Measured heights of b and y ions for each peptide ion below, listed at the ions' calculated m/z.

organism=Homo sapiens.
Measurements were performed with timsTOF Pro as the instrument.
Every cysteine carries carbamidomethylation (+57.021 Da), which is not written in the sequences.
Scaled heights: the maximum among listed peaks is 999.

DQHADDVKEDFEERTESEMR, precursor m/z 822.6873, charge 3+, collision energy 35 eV
306.159 999 y2
381.152 333 b3
452.189 268 b4
519.238 427 y8++
567.216 724 b5
651.277 405 y5
657.293 478 y10++
682.243 427 b6
715.297 594 b12++
779.328 659 y12++
781.311 413 b7
1007.937 514 y16++
1037.468 398 y8
1043.455 811 y17++
1080.951 405 b18++

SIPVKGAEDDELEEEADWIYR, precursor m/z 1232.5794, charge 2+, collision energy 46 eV
451.266 881 y3
525.340 236 b5
582.361 999 b6
637.346 817 y4
752.373 709 y5
782.441 591 b8
823.410 935 y6
897.468 870 b9
952.452 559 y7
1012.495 548 b10
1081.495 311 y8
1210.537 473 y9

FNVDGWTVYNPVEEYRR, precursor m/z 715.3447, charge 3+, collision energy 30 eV
262.119 999 b2
361.187 608 b3
476.214 938 b4
623.326 382 y4
662.836 695 y10++
713.360 712 y11++
719.315 321 b6
806.399 756 y12++
834.910 643 y13++
892.424 686 y14++
941.958 565 y15++
998.979 712 y16++

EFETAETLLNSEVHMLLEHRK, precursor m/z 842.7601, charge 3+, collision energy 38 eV
277.118 375 b2
406.161 255 b3
440.273 339 y3
578.246 106 b5
581.829 232 y9++
646.351 165 y10++
682.399 176 y5
689.867 120 y11++
707.288 131 b6
746.888 252 y12++
795.484 224 y6
803.430 999 y13++
808.336 294 b7
859.972 238 y14++
910.496 437 y15++
921.420 134 b8
926.524 73 y7
975.017 154 y16++
1010.536 199 y17++
1034.504 70 b9
1061.060 120 y18++
1125.581 235 y19++

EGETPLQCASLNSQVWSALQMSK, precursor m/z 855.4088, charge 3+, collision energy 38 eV
234.145 519 y2
316.114 331 b3
339.186 445 y6++
365.185 234 y3
417.162 542 b4
493.244 519 y4
514.214 411 b5
589.305 417 y10++
606.328 217 y5
627.298 537 b6
677.365 999 y6
746.385 360 y13++
755.357 400 b7
764.397 480 y7
789.901 348 y14++
905.435 308 y16++
915.388 588 b8
950.476 434 y8
986.425 908 b9
1049.545 228 y9
1073.457 183 b10
1074.532 491 y19++
1177.603 337 y10
1186.541 291 b11
1300.584 422 b12
1378.678 183 y12
1387.616 394 b13

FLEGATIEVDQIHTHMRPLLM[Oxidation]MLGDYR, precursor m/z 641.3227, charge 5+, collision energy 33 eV
261.160 577 b2
338.182 617 y2
390.202 560 b3
510.231 455 y4
518.261 317 b5
564.283 999 y9++
612.809 593 y10++
619.309 447 b6
623.315 487 y5
754.355 471 y6
875.433 463 y14++
943.963 820 y15++
1000.505 536 y16++
1075.531 268 b10

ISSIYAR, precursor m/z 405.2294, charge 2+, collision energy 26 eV
246.156 958 y2
288.155 999 b3
409.219 836 y3
609.336 887 y5
696.367 734 y6

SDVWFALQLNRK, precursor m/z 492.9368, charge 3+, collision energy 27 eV
329.703 461 y5++
386.245 714 y6++
417.257 461 y3
421.764 528 y7++
488.214 135 b4
495.298 952 y8++
530.341 280 y4
588.338 155 y9++
637.872 450 y10++
658.399 326 y5
695.385 285 y11++
706.320 52 b6
771.484 217 y6
842.521 999 y7
989.589 295 y8

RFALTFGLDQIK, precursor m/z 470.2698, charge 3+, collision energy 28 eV
260.197 389 y2
375.214 774 b3
388.255 420 y3
488.298 544 b4
503.282 774 y4
575.306 208 b10++
589.346 539 b5
616.366 517 y5
673.388 999 y6
736.414 376 b6
793.436 225 b7
820.456 376 y7
921.504 225 y8

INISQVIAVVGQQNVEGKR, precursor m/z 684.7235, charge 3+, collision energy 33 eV
228.134 449 b2
341.218 233 b3
360.235 403 y3
428.250 272 b4
508.268 301 y9++
557.802 693 y10++
588.346 199 y5
607.336 420 y11++
642.855 375 y12++
655.377 437 b6
699.397 749 y13++
702.389 539 y6
748.931 392 y14++
812.960 517 y15++
830.448 568 y7
839.499 465 b8
856.476 471 y16++
913.018 999 y17++
970.040 482 y18++
1015.528 335 y9
1114.596 414 y10
1213.665 148 y11
1222.715 290 b12
1284.702 250 y12

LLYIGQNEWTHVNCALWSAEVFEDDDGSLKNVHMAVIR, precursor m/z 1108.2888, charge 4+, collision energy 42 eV
387.271 882 y3
390.239 649 b3
503.323 458 b4
560.344 741 b5
589.349 583 y5
662.880 408 y12++
688.403 458 b6
720.393 500 y13++
726.408 400 y6
784.896 624 b13++
802.446 508 b7
825.476 516 y7
864.912 466 b14++
899.941 516 y16++
900.430 724 b15++
931.488 624 b8
939.519 333 y8
956.972 999 b16++
973.475 858 y17++
1023.010 833 y18++
1050.012 533 b17++
1087.531 782 y19++
1093.528 691 b18++
1123.050 966 y20++
1166.566 541 y21++
1259.605 774 y22++
1324.752 75 y12
1454.743 366 b12